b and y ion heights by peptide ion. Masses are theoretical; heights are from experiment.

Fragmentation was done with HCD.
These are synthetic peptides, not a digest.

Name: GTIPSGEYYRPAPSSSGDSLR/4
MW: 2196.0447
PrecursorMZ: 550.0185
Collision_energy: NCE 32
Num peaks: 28
159.08 162 b2
175.12 268 y1
272.16 57 b3
288.20 63 y2
317.66 24 y6^2+
375.24 278 y3
453.22 25 y9^2+
490.26 108 y4
537.26 47 y11^2+
547.28 201 y5
615.32 76 y12^2+
634.32 136 y6
642.64 699 y18^3+
680.33 32 y19^3+
695.34 28 b13^2+
696.85 145 y13^2+
721.35 49 y7
778.38 263 y14^2+
808.38 64 y8
842.90 48 y15^2+
854.40 39 b17^2+
871.41 610 y16^2+
905.43 71 y9
911.92 25 b18^2+
914.93 999 y17^2+
963.45 50 y18^2+
968.44 48 b9
1073.52 48 y11

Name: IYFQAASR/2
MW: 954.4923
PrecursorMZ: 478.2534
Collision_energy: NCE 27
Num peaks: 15
175.12 17 y1
262.15 26 y2
266.65 10 y5^2+
277.15 321 b2
333.19 74 y3
340.18 103 y6^2+
404.23 231 y4
421.71 35 y7^2+
424.22 21 b3
532.28 270 y5
552.28 6 b4
623.32 4 b5
679.35 999 y6
694.36 1 b6
842.42 238 y7

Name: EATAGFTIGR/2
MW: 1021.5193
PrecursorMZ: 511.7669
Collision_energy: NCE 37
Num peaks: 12
175.12 130 y1
201.09 119 b2
232.14 140 y2
302.13 43 b3
345.22 131 y3
430.19 10 b5
446.27 370 y4
593.34 272 y5
650.36 999 y6
721.40 438 y7
822.45 321 y8
893.48 26 y9